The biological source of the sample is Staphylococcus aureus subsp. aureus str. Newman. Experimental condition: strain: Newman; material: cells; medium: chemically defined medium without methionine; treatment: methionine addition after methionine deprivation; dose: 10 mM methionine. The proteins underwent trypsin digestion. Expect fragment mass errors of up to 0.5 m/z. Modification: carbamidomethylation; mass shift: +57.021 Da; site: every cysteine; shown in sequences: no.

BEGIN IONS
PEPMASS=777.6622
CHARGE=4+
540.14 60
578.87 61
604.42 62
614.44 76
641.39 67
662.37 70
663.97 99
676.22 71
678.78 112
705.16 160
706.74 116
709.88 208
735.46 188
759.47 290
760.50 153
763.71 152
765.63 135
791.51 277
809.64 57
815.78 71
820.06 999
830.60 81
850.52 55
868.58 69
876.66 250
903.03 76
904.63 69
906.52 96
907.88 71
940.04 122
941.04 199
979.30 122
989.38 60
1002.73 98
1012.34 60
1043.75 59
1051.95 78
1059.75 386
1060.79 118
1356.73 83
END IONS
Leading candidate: TATSPEEALANAAEIGYPVVVR(+10.01)PSYVLGGR(+10.01)
Chance of being right: 0.90
Also possible: none
Chemical formula: C125[13C]12H219N29[15N]8O44; Theoretical neutral mass: 3106.6202 Da; Explained intensity: 47%; Species: Staphylococcus aureus; Stretches of unproven order: T1-A2, T3-N11, P18-R30
Peak assignments: b14(2+) 678.78, y13(2+) 709.88, b15(2+) 735.46, b16(2+) 763.71, y14(2+) 791.51, y15(2+) 820.06, y16(2+) 876.66, y17(2+) 941.04, y28(3+) 979.30, y19(2+) 1012.34, b14 1356.73